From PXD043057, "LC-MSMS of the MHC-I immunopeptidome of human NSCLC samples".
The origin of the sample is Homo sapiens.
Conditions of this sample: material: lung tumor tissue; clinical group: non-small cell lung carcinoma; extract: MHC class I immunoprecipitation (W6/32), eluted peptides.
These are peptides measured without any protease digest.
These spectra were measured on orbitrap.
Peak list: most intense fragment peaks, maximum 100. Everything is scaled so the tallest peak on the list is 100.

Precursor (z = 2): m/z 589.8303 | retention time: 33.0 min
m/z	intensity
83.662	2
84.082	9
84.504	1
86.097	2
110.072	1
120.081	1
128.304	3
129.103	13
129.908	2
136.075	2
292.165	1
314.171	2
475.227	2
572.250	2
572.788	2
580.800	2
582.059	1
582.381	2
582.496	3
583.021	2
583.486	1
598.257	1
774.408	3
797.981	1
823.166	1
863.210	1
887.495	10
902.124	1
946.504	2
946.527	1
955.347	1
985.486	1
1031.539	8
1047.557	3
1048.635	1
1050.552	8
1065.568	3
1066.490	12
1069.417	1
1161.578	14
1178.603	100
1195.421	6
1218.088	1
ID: KYIQRQETI, probability 90%
Mods: none
Molecular formula: C52H87N15O16
Bonds covered: 5 of 8
Protein's organism: Homo sapiens
Neutral mass: 1177.646 Da
Peaks accounted for: 774.408 is y(6), 887.495 is y(7), 1050.552 is y(8), 292.165 is b(2), 946.504 is b(7), 1047.557 is b(8), 84.082 is imm. K-NH3, 86.097 is imm. L/I, 136.075 is imm. Y